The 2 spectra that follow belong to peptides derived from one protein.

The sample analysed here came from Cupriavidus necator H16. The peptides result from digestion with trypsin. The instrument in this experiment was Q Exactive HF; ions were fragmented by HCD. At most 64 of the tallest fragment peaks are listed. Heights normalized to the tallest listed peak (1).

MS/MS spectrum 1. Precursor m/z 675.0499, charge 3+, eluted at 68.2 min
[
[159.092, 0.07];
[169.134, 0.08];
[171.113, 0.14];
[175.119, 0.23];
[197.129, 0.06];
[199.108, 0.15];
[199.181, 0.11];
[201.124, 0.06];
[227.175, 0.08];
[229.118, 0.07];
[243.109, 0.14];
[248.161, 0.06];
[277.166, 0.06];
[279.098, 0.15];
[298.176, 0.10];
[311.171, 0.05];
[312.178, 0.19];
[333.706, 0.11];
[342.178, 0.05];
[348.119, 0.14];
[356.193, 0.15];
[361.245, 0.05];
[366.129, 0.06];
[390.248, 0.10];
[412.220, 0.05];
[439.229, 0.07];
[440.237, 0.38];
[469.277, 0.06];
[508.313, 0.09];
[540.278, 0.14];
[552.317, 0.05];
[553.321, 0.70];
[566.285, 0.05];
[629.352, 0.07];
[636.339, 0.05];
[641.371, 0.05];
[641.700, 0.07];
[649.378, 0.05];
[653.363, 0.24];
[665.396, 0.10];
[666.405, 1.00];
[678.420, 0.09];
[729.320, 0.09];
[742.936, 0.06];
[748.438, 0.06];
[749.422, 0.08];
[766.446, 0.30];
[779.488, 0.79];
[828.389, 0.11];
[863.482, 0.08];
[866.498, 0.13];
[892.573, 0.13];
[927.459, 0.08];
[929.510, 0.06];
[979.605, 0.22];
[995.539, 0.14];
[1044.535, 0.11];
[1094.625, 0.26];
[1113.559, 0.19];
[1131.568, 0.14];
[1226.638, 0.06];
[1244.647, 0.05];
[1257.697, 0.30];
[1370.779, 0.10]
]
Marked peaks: int(PV-CO) 169.13, a2 171.11, y1 175.12, int(PV) 197.13, b2 199.11, int(LI-CO) 199.18, int(SL) 201.12, int(LI) 227.18, int(NQ) 243.11, y4^2+ 277.17, int(YD) 279.10, b3 298.18, int(PVN) 311.17, y2 312.18, y5^2+ 333.71, int(VNQ) 342.18, int(YDS-H2O) 348.12, int(NQL) 356.19, int(YDS) 366.13, y6^2+ 390.25, b4 412.22, int(PVNQ) 439.23, y3 440.24, int(NQLI) 469.28, b5 540.28, int(PVNQL) 552.32, y4 553.32, y10^2+ 629.35, b6-NH3 636.34, y16^3+ 641.37, y16^3+ isotope 641.70, y5-NH3 649.38, b6 653.36, int(PVNQLI) 665.40, y5 666.41, b7-H2O 748.44, b7-NH3 749.42, b7 766.45, y6 779.49, y14^2+ 863.48, y7 892.57, b8 929.51, y8 979.61, b9 1044.54, y9 1094.63, b10-H2O 1113.56, b10 1131.57, b11-H2O 1226.64, b11 1244.65, y10 1257.70, y11 1370.78
Candidate sequences: {"TPVNQLIYDSLLLLQHR": "strong"}

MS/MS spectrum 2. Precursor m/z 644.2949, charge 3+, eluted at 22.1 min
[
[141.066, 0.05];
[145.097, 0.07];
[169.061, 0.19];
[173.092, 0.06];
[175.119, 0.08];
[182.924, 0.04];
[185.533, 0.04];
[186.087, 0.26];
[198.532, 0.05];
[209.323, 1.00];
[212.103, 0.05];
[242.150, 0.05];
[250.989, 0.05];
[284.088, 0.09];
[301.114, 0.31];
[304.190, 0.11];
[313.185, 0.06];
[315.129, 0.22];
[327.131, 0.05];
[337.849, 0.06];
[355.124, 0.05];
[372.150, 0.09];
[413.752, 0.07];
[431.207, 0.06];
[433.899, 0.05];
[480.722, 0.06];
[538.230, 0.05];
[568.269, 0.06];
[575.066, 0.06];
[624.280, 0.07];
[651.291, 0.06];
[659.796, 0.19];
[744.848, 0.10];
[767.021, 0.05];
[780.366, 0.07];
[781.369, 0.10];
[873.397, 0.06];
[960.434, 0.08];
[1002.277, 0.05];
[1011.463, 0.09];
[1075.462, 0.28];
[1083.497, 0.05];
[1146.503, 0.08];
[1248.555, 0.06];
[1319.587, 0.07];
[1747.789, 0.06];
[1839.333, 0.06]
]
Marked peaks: int(AT-CO) 145.10, b2-NH3 169.06, int(AT) 173.09, b2 186.09, int(AGI) 242.15, b3-NH3 284.09, b3 301.11, int(AAGI) 313.19, int(QDA) 315.13, b4-NH3 355.12, b4 372.15, y3 431.21, y8^2+ 480.72, y9^2+ 538.23, y4 568.27, y11^2+ 624.28, y12^2+ 659.80, y14^2+ 744.85, y15^2+ 780.37, y17^2+ 873.40, y8 960.43, y9-CH4SO 1011.46, y9 1075.46, y10 1146.50
Candidate sequences: {"GQDAAGIATAN[+0.9840]GSTFHM[+15.9949]HK": "very strong"}

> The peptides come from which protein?
Amidophosphoribosyltransferase (purF, Q0K8I2).

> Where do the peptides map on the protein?
TPVNQLIYDSLLLLQHR (11-27), GQDAAGIATANGSTFHMHK (28-46).

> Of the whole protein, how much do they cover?
The protein has 509 residues and they cover 36 of them (7%).